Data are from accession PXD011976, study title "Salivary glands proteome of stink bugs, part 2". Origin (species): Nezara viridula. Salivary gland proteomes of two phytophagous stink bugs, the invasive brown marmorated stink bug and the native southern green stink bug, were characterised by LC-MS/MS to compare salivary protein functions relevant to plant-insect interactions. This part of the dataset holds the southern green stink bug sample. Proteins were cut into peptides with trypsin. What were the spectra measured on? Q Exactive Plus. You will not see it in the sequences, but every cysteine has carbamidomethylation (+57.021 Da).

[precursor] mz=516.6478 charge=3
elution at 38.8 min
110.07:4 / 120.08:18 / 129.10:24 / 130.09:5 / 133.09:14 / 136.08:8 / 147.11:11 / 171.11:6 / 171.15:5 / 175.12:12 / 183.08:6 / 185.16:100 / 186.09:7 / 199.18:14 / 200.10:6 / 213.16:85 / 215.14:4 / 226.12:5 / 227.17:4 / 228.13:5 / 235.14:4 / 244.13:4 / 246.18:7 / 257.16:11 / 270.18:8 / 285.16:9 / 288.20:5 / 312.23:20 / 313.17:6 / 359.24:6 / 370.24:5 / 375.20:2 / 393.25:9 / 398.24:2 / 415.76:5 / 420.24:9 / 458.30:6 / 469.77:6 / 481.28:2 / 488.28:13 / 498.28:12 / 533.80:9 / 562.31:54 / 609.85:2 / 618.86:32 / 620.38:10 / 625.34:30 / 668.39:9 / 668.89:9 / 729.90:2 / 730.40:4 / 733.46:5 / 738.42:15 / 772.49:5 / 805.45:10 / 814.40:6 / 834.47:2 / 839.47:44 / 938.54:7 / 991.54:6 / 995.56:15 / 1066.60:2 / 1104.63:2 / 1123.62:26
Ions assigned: 175.12 (y1), 288.20 (y2), 359.24 (y3), 488.28 (y4), 625.34 (y5), 313.17 (y5²⁺), 738.42 (y6), 839.47 (y7), 420.24 (y7²⁺), 938.54 (y8), 469.77 (y8²⁺), 995.56 (y9), 498.28 (y9²⁺), 1066.60 (y10), 533.80 (y10²⁺), 1123.62 (y11), 562.31 (y11²⁺), 618.86 (y12²⁺), 668.39 (y13²⁺), 213.16 (b2), 312.23 (b3), 609.85 (y12-H2O²⁺), 185.16 (a2), 171.11 (internal-IG), 186.09 (internal-GAG), 215.14 (internal-TL), 228.13 (internal-AGV), 270.18 (internal-VIG), 285.16 (internal-GAGV), 110.07 (immonium H), 668.89 (y13²⁺+i)
Possible sequences:
1) VLVIGAGVTLHEALR (prob. 99%)
Mods: none
Error: +1.3 ppm
Bonds covered: 13 of 14
Protein: transketolase (NEZAVI_LOCUS4462, A0A9P0EC84)
Protein's organism: Nezara viridula
Precursor neutral mass: 1546.922 Da